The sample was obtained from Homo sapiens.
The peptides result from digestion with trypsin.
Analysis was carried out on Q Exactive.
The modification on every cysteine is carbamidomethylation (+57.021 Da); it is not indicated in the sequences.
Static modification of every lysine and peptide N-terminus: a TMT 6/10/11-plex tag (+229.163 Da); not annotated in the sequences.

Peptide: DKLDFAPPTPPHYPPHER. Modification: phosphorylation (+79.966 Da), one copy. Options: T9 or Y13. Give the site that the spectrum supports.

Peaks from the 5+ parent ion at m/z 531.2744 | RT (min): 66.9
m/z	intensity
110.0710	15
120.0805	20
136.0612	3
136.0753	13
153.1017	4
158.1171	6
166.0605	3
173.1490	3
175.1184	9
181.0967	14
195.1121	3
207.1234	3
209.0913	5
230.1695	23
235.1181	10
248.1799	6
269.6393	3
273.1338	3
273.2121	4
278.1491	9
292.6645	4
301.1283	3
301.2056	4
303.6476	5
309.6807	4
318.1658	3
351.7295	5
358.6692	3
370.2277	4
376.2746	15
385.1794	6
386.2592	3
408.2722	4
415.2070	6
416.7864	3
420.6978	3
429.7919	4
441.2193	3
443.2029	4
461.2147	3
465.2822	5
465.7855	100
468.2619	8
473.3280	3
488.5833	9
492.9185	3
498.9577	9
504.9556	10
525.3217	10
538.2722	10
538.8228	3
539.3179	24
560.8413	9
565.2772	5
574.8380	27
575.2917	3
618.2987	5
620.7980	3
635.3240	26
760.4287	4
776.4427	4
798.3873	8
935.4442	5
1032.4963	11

Result: site T9, DKLDFAPPT(ph)PPHYPPHER. Supporting ion data: y9++ at 565.2772, y6 at 798.3873 and y8 at 1032.4963. Fit: T9, not Y13.

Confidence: very high, 99%
Fragment matches:
b4++: 465.7855
b6++: 574.8380
y5: 635.3240
b5++: 539.3179
cleaved tag: 230.1695
Imm-F: 120.0805
Imm-H: 110.0710
Imm-Y: 136.0753
y8: 1032.4963
int PH: 235.1181
y4: 538.2722
y1: 175.1184
y6: 798.3873
b2++: 351.7295
y9++: 565.2772
y7: 935.4442
y5-NH3: 618.2987
b3++: 408.2722
y3: 441.2193
int PP: 195.1121
y5++: 318.1658
int HY-CO: 273.1338
int PPHE: 461.2147
int HY: 301.1283
int PH-CO: 207.1234
y4++: 269.6393